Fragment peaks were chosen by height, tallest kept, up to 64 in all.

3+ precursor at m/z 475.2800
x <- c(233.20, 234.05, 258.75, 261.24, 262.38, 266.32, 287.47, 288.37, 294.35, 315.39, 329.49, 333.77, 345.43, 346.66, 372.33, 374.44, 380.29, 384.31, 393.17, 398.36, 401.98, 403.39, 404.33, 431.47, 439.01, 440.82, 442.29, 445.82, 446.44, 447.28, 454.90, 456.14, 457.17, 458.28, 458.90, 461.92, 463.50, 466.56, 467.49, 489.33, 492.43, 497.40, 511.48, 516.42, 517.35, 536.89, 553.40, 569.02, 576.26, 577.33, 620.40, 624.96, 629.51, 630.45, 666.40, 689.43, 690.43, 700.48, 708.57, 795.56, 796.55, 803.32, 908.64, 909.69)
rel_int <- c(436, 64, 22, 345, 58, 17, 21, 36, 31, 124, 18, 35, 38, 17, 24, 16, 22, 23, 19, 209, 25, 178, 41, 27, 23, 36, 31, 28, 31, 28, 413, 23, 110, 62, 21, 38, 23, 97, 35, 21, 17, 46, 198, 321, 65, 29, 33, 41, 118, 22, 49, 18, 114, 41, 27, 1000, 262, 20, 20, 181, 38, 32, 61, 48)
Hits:
  AIRPDLEILDLR (prob. 99%)
Chemical formula: C63H110N18O19; Calculated monoisotopic mass: 1422.8195 Da; Matched intensity: 38%; Bond coverage: 6 of 11; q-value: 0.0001; Measured neutral mass: 1422.818 Da; Order taken from the database: A1-D5, L11-R12
Identified fragments: y2 = 288.37; y3 = 403.39; y4 = 516.42; y5 = 629.51; y5^2 = 315.39; b5 = 553.40; b6 = 666.40; b6^2 = 333.77; b7 = 795.56; b7^2 = 398.36; b8 = 908.64; b8^2 = 454.90; b9^2 = 511.48; b10^2 = 569.02; y3+i = 404.33; y4+i = 517.35; y5+i = 630.45; b7+i = 796.55

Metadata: Organisms in this study: Bathymodiolus thermophilus and Bathymodiolus azoricus. Digested with trypsin. Fragment m/z values are accurate only to about 0.5.